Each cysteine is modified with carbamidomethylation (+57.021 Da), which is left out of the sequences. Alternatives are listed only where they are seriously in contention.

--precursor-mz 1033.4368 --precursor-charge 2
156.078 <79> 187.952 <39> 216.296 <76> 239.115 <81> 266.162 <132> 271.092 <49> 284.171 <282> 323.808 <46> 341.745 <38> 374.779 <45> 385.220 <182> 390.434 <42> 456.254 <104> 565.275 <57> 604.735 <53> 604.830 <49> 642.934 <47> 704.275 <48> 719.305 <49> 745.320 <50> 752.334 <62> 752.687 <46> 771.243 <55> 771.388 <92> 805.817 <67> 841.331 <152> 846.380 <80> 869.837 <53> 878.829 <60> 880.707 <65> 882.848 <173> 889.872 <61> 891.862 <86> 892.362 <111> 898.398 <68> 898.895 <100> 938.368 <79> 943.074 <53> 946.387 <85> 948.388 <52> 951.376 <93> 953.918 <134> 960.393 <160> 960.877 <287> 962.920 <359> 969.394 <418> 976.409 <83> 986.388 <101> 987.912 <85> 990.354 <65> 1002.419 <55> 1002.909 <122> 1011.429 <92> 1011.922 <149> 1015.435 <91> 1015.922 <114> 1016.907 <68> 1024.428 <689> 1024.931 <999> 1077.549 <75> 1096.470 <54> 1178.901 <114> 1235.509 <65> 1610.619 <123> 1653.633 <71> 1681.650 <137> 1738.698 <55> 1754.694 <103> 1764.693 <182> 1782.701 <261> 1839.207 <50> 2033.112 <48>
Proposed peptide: (+26)-DEYERHNSYTCEATHK
P(correct): 90%
Mods: an acetaldehyde adduct on the N-terminus | Calculated monoisotopic mass: 2064.8596 Da | Mass error: -0.3 ppm | Intensity explained: 59% | Bond coverage: 11 of 15 | Precursor neutral mass: 2064.859 Da | Residues the ladder does not order: Y3-E4, H6-N7, S8-Y9, C11-E12
Fragment ions: {"284.171": "y2", "385.220": "y3", "456.254": "y4", "745.320": "y6", "846.380": "y7", "1096.470": "y9", "752.334": "y12^2", "898.398": "y14^2", "962.920": "y15^2", "271.092": "b2", "719.305": "b5", "1610.619": "b12", "805.817": "b12^2", "1681.650": "b13", "841.331": "b13^2", "1782.701": "b14", "891.862": "b14^2", "960.393": "b15^2", "266.162": "y2-H2O", "889.872": "y14-NH3^2", "953.918": "y15-H2O^2", "1764.693": "b14-H2O", "882.848": "b14-H2O^2", "951.376": "b15-H2O^2", "1024.428": "precursor-H2O^2", "1024.931": "precursor-NH3^2", "239.115": "TH internal", "892.362": "b14^2+i", "898.895": "y14^2+i"}

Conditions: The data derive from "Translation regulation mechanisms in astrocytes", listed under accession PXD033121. The sample analysed here came from Mus musculus. Protease for the digest: trypsin. Fragmentation by HCD; spectra measured on Q Exactive HF.